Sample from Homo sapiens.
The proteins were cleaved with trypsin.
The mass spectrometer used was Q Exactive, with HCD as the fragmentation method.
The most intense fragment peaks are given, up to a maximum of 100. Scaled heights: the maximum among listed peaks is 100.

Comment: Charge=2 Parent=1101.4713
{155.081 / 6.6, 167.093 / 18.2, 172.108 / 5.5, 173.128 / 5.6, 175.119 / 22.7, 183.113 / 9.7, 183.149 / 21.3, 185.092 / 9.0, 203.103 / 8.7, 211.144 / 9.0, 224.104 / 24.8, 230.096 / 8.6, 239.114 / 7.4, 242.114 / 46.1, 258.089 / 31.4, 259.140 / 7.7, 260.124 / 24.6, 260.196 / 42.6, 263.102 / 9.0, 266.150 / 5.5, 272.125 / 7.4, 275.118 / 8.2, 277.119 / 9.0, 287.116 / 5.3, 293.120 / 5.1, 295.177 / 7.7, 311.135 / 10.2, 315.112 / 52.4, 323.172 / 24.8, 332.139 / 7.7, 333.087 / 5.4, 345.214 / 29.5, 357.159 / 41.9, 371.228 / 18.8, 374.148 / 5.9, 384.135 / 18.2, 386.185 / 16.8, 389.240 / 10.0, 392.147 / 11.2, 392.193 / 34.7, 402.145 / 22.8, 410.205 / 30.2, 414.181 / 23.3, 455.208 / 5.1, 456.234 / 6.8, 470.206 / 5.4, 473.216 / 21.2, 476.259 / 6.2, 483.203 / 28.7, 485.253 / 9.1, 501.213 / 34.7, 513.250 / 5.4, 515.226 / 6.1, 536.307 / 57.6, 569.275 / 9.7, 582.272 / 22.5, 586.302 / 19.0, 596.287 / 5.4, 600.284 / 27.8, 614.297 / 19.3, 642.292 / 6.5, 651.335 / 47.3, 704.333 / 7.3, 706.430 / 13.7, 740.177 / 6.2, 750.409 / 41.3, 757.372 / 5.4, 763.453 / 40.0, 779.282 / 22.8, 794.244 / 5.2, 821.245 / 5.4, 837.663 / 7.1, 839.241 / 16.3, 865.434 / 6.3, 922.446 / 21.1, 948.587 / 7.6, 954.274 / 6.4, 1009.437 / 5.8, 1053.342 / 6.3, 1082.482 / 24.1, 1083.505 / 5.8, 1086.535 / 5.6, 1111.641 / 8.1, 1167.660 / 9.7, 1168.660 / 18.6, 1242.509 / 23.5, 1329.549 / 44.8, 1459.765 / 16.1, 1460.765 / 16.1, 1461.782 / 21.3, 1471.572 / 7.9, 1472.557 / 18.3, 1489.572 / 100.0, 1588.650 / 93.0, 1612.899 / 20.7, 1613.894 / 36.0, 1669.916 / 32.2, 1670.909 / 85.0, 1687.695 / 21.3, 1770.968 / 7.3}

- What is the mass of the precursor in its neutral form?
  2200.928 Da, i.e. (m/z − 1.00728) × 2.

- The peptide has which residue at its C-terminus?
  K, lysine.

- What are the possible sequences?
  ISGPC[Carbamidomethyl]VVC[Carbamidomethyl]SC[Carbamidomethyl]C[Carbamidomethyl]GDVDFEIK, high, 99%

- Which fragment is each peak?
  260.196  y2 +IK
389.240  y3 +E
536.307  y4 +F
651.335  y5 +D
750.409  y6 +V
865.434  y7 +D
922.446  y8 +G
1082.482  y9 +C[Carbamidomethyl]
1242.509  y10 +C[Carbamidomethyl]
1329.549  y11 +S
1489.572  y12 +C[Carbamidomethyl]
1588.650  y13 +V
1687.695  y14 +V
515.226  b5
614.297  b6 +V
371.228  y3-H2O
1471.572  y12-H2O
1472.557  y12-NH3
183.113  b2-H2O
596.287  b6-H2O
173.128  a2
586.302  a6
224.104  int(SGP-H2O)
242.114  int(SGP)
272.125  int(GDV)
315.112  int(GPC[Carbamidomethyl])
333.087  int(C[Carbamidomethyl]GD)
357.159  int(PC[Carbamidomethyl]V)
392.147  int(DFE)
402.145  int(SGPC[Carbamidomethyl])
414.181  int(GPC[Carbamidomethyl]V)

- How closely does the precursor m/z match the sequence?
  The error is +0.9 ppm, given a calculated m/z of 1101.4703.

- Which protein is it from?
  Phospholipid scramblase 1 (PLSCR1, O15162), residues 230 to 248.

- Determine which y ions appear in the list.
  y2, y3, y4, y5, y6, y7, y8, y9, y10, y11, y12, y13 and y14.

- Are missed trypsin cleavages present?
  It has none.